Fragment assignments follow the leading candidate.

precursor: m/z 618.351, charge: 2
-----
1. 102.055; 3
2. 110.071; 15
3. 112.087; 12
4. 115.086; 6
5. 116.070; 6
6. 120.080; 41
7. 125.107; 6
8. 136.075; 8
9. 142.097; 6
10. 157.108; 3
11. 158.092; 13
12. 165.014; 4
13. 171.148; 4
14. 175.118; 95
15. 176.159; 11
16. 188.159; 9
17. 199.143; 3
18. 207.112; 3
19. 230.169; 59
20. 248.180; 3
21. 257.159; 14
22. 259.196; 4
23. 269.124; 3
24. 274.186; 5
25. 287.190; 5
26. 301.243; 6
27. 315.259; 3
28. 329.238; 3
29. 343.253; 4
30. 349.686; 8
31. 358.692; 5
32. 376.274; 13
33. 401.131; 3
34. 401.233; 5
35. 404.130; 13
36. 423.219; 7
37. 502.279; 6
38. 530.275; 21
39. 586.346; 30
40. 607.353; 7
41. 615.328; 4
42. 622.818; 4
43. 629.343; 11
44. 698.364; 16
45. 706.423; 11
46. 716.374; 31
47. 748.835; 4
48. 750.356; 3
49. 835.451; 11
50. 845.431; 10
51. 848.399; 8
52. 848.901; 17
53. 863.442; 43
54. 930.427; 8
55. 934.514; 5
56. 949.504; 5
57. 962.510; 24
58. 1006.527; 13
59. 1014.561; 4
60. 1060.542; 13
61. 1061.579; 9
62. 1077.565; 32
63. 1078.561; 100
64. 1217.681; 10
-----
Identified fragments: 175.12 y_1, 274.19 y_2, 607.35 y_5, 706.42 y_6, 949.50 y_8, 287.19 b_1, 401.23 b_2, 530.28 b_3, 629.34 b_4, 716.37 b_5, 863.44 b_6, 962.51 b_7, 1061.58 b_8, 157.11 y_1-H2O, 158.09 y_1-NH3, 257.16 y_2-NH3, 698.36 b_5-H2O, 845.43 b_6-H2O, 259.20 a_1, 502.28 a_3, 835.45 a_6, 934.51 a_7, 171.15 int(VV-CO), 199.14 int(VV), 102.06 Imm-E, 112.09 Imm-R-NH3, 120.08 Imm-F, 230.17 tag ion
Hits: {"(+229.16)-GNEVSFVVR": 0.99}
Molecular formula: C52[13C]4H91N14[15N]O16
Monoisotopic mass: 1234.6873 Da
Bonds covered: 8 of 8
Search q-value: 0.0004
Organism: Nematostella vectensis
Stretches of unproven order: none

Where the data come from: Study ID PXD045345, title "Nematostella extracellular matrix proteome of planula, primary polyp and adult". Taxon: Nematostella vectensis. Conditions of this sample: material: decellularized mesoglea (extracellular matrix). The proteins were cleaved with trypsin. The data come from Q Exactive.